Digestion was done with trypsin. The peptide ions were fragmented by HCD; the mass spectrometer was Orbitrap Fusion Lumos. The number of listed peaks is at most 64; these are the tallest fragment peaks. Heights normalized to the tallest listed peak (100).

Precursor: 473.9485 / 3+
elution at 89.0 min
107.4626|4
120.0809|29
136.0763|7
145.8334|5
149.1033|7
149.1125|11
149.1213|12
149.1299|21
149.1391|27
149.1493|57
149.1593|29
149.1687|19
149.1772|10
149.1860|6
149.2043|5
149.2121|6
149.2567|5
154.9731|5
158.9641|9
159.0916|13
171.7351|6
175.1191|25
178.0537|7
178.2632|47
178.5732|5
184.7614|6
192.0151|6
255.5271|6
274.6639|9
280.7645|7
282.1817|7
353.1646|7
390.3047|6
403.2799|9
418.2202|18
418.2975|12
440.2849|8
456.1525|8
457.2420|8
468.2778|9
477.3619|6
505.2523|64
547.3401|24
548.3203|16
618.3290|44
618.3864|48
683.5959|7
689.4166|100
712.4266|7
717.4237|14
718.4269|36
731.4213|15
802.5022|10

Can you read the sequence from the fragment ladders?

Precursor: m/z 473.9485; charge: 3+; neutral mass: 1418.824 Da.

With water plus a proton (19.018) as the starting point, the y ladder from the C-terminus reads:
y1 175.1191: +156.1013 = R
y3 418.2202: +243.1011 = a gap that could be D + Q, or E + N, or G + W
y4 505.2523: +87.0321 = S
y5 618.3290: +113.0767 = L/I
y6 731.4213: +113.0923 = L/I
Remaining mass between the last y ion and MH+: 688.41 = a gap, not read here

In the b series, reading runs from the N-terminus and begins at a proton (1.007):
b1 418.2975: +417.2902 = L/I with the terminal +304.21
b2 547.3401: +129.0426 = E
b3 618.3864: +71.0463 = A
b4 689.4166: +71.0302 = A
b5 802.5022: +113.0856 = L/I

Reading, N- to C-terminus: [+304.2071]-LEAALLS(243.1011 Da)R (unresolved stretches are given as masses). Each L may be isoleucine.

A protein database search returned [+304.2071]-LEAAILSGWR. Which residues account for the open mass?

243.1011 = GW (calculated 243.101)
Its calculated mass is 1418.821 Da, and the precursor gives 1418.824.

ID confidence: 0.99
Matched peaks:
* 159.0916 = immonium W
* 175.1191 = y1
* 390.3047 = a1
* 418.2202 = y3
* 418.2975 = b1
* 468.2778 = precursor-NH3^3+
* 505.2523 = y4
* 547.3401 = b2
* 618.3290 = y5
* 618.3864 = b3
* 689.4166 = b4
* 731.4213 = y6
* 802.5022 = b5